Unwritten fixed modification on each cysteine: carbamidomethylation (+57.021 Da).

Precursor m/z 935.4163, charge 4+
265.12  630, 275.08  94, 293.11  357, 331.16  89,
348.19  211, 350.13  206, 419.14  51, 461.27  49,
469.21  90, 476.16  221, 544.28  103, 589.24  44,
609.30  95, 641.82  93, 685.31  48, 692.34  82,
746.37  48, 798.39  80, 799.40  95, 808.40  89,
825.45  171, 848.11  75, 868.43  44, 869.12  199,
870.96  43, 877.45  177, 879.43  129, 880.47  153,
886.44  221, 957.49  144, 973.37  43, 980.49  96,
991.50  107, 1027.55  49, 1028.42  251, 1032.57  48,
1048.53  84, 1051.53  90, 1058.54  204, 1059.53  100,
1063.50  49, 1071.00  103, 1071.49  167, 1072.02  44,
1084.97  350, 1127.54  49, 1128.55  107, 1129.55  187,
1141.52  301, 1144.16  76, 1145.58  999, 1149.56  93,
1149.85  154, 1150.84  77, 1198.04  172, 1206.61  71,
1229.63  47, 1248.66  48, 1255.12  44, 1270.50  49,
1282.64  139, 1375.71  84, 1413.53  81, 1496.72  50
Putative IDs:
- YEGFENDASHDFWCNLGTVDVHPIGWCAINSK [90%]
Modified residues: only the fixed ones; Elemental formula: C166H232N44O52S2; Monoisotopic mass: 3737.6304 Da; Precursor mass error: +1.5 ppm; From protein: Lethal(3)malignant brain tumor-like protein 2 (L3MBTL2, Q969R5); Residues: 247-278; Observed mass: 3737.636 Da; Residues whose order the peaks leave open: Y1-E2, F4-L16, G17-T18, D20-V21, I24-W26, C27-A28, N30-K32
Fragment matches: 265.12 -> a2, 293.11 -> b2, 331.16 -> y3-17, 348.19 -> y3, 350.13 -> b3, 461.27 -> y4, 641.82 -> y11^2, 685.31 -> int(PIGWCA), 692.34 -> y6, 798.39 -> y14^2, 868.43 -> y16-18^2, 877.45 -> y16^2, 1048.53 -> y9, 1128.55 -> y10-17, 1145.58 -> y10, 1282.64 -> y11, 1496.72 -> y13

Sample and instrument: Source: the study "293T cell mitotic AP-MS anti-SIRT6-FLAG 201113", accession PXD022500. Sample species: Homo sapiens. The sample: strain: HEK293T; material: cells; treatment: paclitaxel (mitotic arrest); time: mitosis; medium: DMEM with 10% fetal bovine serum; extract: anti-FLAG immunoprecipitation, in-gel digest. Enzyme: trypsin. Tandem mass spectra were obtained on Q Exactive HF by means of HCD fragmentation.